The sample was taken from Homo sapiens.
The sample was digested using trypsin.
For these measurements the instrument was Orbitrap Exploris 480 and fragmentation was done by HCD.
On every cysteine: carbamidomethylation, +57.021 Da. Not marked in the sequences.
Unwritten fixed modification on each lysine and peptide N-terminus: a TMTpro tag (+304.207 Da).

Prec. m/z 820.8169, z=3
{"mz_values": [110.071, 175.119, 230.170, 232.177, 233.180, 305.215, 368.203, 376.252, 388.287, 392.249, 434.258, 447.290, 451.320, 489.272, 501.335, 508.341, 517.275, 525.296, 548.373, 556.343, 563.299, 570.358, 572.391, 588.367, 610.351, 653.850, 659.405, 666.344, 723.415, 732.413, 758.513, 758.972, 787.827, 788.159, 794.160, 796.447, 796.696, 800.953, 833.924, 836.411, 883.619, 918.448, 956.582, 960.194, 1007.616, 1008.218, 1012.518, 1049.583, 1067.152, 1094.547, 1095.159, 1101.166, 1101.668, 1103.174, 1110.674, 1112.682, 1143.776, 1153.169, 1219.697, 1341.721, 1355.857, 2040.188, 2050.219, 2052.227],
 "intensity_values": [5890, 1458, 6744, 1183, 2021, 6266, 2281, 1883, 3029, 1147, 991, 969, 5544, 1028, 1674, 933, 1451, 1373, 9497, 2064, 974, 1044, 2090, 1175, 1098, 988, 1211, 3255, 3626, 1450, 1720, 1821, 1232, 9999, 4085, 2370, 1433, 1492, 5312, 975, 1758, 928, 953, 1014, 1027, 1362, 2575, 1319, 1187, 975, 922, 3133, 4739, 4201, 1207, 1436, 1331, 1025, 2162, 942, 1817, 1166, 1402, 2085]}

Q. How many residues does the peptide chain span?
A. 10 residues in total.

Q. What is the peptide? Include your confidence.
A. SKS[Phospho]NPDFLKK
Confidence in the match: 95%
Lower-ranked matches: n/a

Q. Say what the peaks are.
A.
cleaved tag	305.215
b1	392.249
b3-98^2+	447.290
y1	451.320
y4^2+	572.391
b6-98^2+	610.351
precursor-98^3+	788.159
y2	883.619
b9-98^2+	956.582
b4-98	1007.616
y4	1143.776
b6-98	1219.697
y6	1355.857